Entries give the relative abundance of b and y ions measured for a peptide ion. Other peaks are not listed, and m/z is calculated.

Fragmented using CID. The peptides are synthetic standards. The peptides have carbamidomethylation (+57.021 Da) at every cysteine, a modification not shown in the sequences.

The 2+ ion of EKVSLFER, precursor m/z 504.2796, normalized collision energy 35
175.119 (6) y1
258.145 (8) b2
304.162 (10) y2
326.177 (1) y5^2
357.213 (27) b3
375.711 (1) y6^2
417.224 (1) b7^2
439.758 (27) y7^2
444.245 (2) b4
451.230 (38) y3
557.329 (3) b5
564.314 (19) y4
651.346 (91) y5
704.398 (1) b6
750.414 (100) y6
833.440 (2) b7
878.509 (1) y7

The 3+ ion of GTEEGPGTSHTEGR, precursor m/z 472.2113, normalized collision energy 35
159.076 (8) b2
175.119 (1) y1
181.095 (1) y3^2
232.140 (3) y2
288.119 (4) b3
300.148 (2) y5^2
343.664 (5) y6^2
361.183 (1) y3
394.188 (5) y7^2
417.162 (16) b4
422.699 (5) y8^2
462.231 (17) y4
471.225 (2) y9^2
499.736 (100) y10^2
527.725 (1) b11^2
564.257 (62) y11^2
592.247 (1) b12^2
599.290 (2) y5
620.757 (3) b13^2
628.257 (1) b7
628.779 (85) y12^2
679.303 (1) y13^2
686.322 (1) y6
729.305 (1) b8
787.369 (1) y7
816.337 (1) b9
844.391 (1) y8
941.444 (1) y9

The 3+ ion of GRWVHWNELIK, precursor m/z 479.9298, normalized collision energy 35
147.113 (13) y1
187.144 (1) y3^2
214.130 (3) b2
250.142 (1) b4^2
260.197 (7) y2
308.687 (1) y5^2
318.672 (45) b5^2
373.281 (12) y3
400.209 (6) b3
401.727 (10) y6^2
411.712 (30) b6^2
468.733 (21) b7^2
470.256 (34) y7^2
499.278 (30) b4
502.324 (9) y4
533.254 (100) b8^2
589.796 (95) b9^2
612.830 (4) y9^2
616.366 (35) y5
636.336 (43) b5
646.338 (70) b10^2
690.880 (1) y10^2
802.446 (68) y6
822.416 (6) b6
936.459 (1) b7
939.505 (3) y7
1038.573 (1) y8
1065.501 (1) b8
1178.585 (3) b9

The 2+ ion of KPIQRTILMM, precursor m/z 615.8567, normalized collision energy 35
226.155 (3) b2
281.099 (8) y2
312.203 (2) b5^2
339.239 (5) b3
362.727 (2) b6^2
394.183 (2) y3
419.269 (6) b7^2
467.298 (8) b4
475.811 (31) b8^2
503.283 (16) y8^2
507.267 (2) y4
541.331 (100) b9^2
551.809 (25) y9^2
608.315 (4) y5
623.399 (3) b5
724.446 (3) b6
764.416 (6) y6
837.531 (10) b7
892.474 (11) y7
950.615 (12) b8
1005.558 (14) y8
1081.655 (3) b9
1102.611 (33) y9

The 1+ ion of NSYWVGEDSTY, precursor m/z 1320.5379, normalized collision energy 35
365.146 (1) b3
370.161 (1) y3
485.188 (2) y4
551.225 (30) b4
614.230 (3) y5
650.293 (61) b5
671.252 (33) y6
707.315 (12) b6
770.320 (86) y7
836.357 (38) b7
951.384 (51) b8
956.400 (100) y8
1038.416 (41) b9
1119.463 (34) y9
1139.464 (63) b10
1206.495 (6) y10

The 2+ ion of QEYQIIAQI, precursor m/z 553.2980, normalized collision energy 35
258.108 (1) b2
260.160 (7) y2
331.198 (48) y3
421.172 (8) b3
444.282 (27) y4
662.314 (19) b5
685.424 (6) y6
775.398 (100) b6
846.436 (16) b7
848.488 (1) y7
974.494 (15) b8
977.530 (1) y8

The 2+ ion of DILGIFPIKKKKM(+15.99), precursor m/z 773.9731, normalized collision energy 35
229.118 (3) b2
294.148 (10) y2
342.202 (6) b3
396.262 (1) y6^2
399.224 (43) b4
422.243 (12) y3
444.789 (7) y7^2
499.308 (1) b9^2
512.308 (17) b5
518.323 (15) y8^2
550.338 (14) y4
563.355 (1) b10^2
574.865 (7) y9^2
603.376 (34) y10^2
627.403 (40) b11^2
659.918 (43) y11^2
678.433 (14) y5
691.450 (100) b12^2
716.460 (42) y12^2
756.429 (20) b7
791.517 (5) y6
869.513 (5) b8
888.570 (99) y7
997.608 (4) b9
1035.638 (86) y8
1125.703 (26) b10
1148.722 (5) y9
1205.744 (16) y10
1253.798 (35) b11
1318.828 (2) y11
1381.893 (3) b12
1431.912 (1) y12

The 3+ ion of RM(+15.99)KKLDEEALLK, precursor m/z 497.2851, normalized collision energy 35
147.113 (7) y1
187.144 (1) y3^2
216.623 (1) b3^2
222.663 (1) y4^2
260.197 (8) y2
280.671 (14) b4^2
304.144 (2) b2
337.213 (13) b5^2
373.281 (3) y3
394.726 (35) b6^2
409.219 (2) y7^2
432.239 (8) b3
444.318 (11) y4
459.247 (11) b7^2
465.761 (3) y8^2
523.769 (11) b8^2
529.808 (7) y9^2
559.287 (19) b9^2
560.334 (6) b4
573.361 (9) y5
615.829 (59) b10^2
667.373 (3) y11^2
672.371 (100) b11^2
673.418 (14) b5
702.403 (28) y6
788.445 (2) b6
817.430 (18) y7
917.487 (1) b7
930.514 (11) y8
1046.530 (1) b8
1058.609 (1) y9
1117.567 (1) b9
1186.704 (1) y10
1230.651 (1) b10

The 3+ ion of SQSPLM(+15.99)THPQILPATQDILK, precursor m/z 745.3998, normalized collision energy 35
216.098 (2) b2
260.197 (1) y2
303.130 (2) b3
359.211 (1) y6^2
373.281 (1) y3
400.183 (1) b4
443.256 (2) y8^2
449.708 (1) b8^2
488.308 (1) y4
498.234 (1) b9^2
499.798 (1) y9^2
513.267 (1) b5
556.340 (1) y10^2
562.264 (1) b10^2
616.366 (1) y5
618.806 (1) b11^2
620.369 (1) y11^2
660.302 (1) b6
668.895 (6) y12^2
675.348 (3) b12^2
717.414 (5) y6
723.874 (3) b13^2
737.425 (1) y13^2
759.393 (1) b14^2
761.350 (1) b7
787.949 (3) y14^2
788.451 (3) y7
809.917 (1) b15^2
861.466 (3) y15^2
885.504 (8) y8
898.409 (2) b8
918.008 (1) y16^2
931.459 (1) b17^2
966.535 (68) y17^2
988.001 (1) b18^2
995.461 (2) b9
998.588 (1) y9
1010.051 (100) y18^2
1044.543 (1) b19^2
1074.080 (1) y19^2
1111.672 (1) y10
1123.520 (1) b10
1236.604 (1) b11
1239.731 (1) y11
1336.783 (1) y12
1349.688 (1) b12
1446.741 (1) b13
1574.890 (1) y14